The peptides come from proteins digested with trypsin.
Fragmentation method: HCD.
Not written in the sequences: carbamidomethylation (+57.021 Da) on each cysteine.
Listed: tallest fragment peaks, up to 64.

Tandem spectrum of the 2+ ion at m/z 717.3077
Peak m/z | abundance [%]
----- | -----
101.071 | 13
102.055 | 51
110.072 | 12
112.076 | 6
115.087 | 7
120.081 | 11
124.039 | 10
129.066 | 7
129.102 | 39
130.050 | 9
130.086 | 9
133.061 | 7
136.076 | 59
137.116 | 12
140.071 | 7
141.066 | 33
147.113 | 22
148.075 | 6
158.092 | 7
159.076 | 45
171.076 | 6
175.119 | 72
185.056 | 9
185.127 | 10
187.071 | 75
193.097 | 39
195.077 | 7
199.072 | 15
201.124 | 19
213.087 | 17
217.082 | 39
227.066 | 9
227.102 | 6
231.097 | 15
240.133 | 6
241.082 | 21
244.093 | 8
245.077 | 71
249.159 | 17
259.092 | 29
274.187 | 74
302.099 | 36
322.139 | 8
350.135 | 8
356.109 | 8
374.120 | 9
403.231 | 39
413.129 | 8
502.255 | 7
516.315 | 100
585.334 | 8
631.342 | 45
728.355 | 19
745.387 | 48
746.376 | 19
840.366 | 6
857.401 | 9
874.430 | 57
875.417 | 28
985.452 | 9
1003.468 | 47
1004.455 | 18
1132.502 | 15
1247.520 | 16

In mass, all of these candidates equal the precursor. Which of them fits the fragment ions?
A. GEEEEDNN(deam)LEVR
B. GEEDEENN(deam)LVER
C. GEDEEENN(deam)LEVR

GEDEEENN(deam)LEVR, option C. Looking at matched b and y ions, we get 8 for A, 9 for B and 11 for C.

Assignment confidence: 0.99
Interpreted peaks: 102.06 immonium E; 158.09 y1-NH3; 159.08 a2; 175.12 y1; 187.07 b2; 217.08 ED-CO internal; 227.07 ED-H2O internal; 231.10 EE-CO internal; 241.08 EE-H2O internal; 244.09 EN internal; 245.08 ED internal; 259.09 EE internal; 274.19 y2; 302.10 b3; 356.11 EDE-H2O internal; 374.12 EDE internal; 403.23 y3; 413.13 b4-H2O; 516.32 y4; 631.34 y5; 728.36 y6-NH3; 745.39 y6; 857.40 y7-NH3; 874.43 y7; 985.45 y8-H2O; 1003.47 y8; 1132.50 y9